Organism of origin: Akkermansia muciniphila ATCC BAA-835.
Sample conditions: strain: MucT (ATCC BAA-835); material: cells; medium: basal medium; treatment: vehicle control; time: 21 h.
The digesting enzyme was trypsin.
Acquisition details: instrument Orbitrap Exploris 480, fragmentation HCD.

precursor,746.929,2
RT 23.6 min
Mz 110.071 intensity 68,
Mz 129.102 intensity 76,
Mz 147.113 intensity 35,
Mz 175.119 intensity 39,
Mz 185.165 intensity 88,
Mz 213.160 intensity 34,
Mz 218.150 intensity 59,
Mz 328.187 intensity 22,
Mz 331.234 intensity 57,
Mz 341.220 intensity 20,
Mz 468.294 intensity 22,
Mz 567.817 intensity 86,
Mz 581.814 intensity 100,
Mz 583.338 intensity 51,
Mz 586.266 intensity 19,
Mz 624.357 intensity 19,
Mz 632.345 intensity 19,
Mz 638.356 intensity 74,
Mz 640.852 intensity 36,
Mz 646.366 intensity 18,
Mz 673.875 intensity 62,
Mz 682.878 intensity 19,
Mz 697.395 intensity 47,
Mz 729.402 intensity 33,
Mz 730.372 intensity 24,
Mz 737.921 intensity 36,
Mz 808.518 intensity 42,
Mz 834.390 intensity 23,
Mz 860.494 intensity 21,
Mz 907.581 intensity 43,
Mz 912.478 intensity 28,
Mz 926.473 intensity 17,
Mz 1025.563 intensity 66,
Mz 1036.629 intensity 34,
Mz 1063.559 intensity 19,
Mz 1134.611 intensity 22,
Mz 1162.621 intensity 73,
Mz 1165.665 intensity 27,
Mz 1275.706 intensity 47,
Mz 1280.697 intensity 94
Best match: VLDEEVARLHLAK
Posterior probability: 0.99
PTMs: none
Monoisotopic mass: 1491.8409 Da
Intensity explained: 79%
Cleavages seen: 11 of 12
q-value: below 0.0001
Peak labels: 147.11 is y1+, 218.15 is y2+, 331.23 is y3+, 468.29 is y4+, 808.52 is y7+, 907.58 is y8+, 1036.63 is y9+, 1165.67 is y10+, 583.34 is y10++, 1280.70 is y11+, 640.85 is y11++, 697.40 is y12++, 213.16 is b2+, 328.19 is b3+, 586.27 is b5+, 912.48 is b8+, 1025.56 is b9+, 1162.62 is b10+, 581.81 is b10++, 1275.71 is b11+, 638.36 is b11++, 673.88 is b12++, 129.10 is y1-H2O+, 632.35 is y11-NH3++, 185.17 is a2+, 737.92 is parent-H2O++, 110.07 is imm(H)